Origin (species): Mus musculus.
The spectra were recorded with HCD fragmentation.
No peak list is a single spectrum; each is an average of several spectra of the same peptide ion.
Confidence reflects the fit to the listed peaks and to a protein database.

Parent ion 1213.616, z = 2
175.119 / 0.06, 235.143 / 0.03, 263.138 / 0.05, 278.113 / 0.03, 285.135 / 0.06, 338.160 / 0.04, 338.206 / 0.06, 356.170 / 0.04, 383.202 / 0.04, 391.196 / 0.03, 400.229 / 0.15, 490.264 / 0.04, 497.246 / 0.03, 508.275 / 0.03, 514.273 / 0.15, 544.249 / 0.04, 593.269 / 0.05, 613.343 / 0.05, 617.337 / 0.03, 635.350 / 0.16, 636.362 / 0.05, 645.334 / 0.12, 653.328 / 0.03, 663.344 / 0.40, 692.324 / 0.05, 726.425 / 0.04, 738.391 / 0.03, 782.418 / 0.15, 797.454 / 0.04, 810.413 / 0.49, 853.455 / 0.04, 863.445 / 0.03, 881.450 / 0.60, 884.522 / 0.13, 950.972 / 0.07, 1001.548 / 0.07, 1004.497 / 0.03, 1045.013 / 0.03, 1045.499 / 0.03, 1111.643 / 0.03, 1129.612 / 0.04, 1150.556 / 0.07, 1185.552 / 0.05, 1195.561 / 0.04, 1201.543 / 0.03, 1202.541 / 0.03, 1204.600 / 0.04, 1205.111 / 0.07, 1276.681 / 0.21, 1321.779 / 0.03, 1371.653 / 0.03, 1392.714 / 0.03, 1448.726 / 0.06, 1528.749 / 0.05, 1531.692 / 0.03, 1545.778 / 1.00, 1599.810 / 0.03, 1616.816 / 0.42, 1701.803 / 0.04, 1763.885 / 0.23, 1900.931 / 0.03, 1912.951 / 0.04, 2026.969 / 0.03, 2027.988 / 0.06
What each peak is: 175.119 = y1 +R; 400.229 = y3 +PQ; 514.273 = y4 +N; 613.343 = y5 +V; 726.425 = y6 +L; 797.454 = y7 +A; 1001.548 = y9 +GF; 1129.612 = y10 +Q; 1276.681 = y11 +F; 1448.726 = y13 +GD; 1545.778 = y14 +P; 1616.816 = y15 +A; 1763.885 = y16 +F; 1900.931 = y17 +H; 950.972 = y17^2; 1045.013 = y19^2 +ST; 338.206 = b3 +Q[Gln->pyro-Glu]LI; 663.344 = b6 +STH; 810.413 = b7 +F; 881.450 = b8 +A; 1150.556 = b11 +PGD; 1912.951 = b18; 383.202 = y3-NH3; 497.246 = y4-NH3; 1528.749 = y14-NH3; 508.275 = b5-H2O; 645.334 = b6-H2O; 863.445 = b8-H2O; 635.350 = a6; 782.418 = a7; 853.455 = a8; 1204.600 = precursor-H2O^2; 1205.111 = precursor-NH3^2; 285.135 = int HF; 356.170 = int HFA; 636.362 = a6 M+1; 1045.499 = y19^2 M+1
Peptide: Q[Gln->pyro-Glu]LISTHFAPGDFQGFALVNPQR (99%)
Formula: C112H164N30O31
Calculated monoisotopic mass: 2425.2179 Da
Backbone bonds with an ion: 15 of 21
Protein match: Basement membrane-specific heparan sulfate proteoglycan core protein (Hspg2, Q05793)
Taxon: Mus musculus
Order taken from the database: Q1-I3, S4-T5, G10-D11, G14-F15, P20-Q21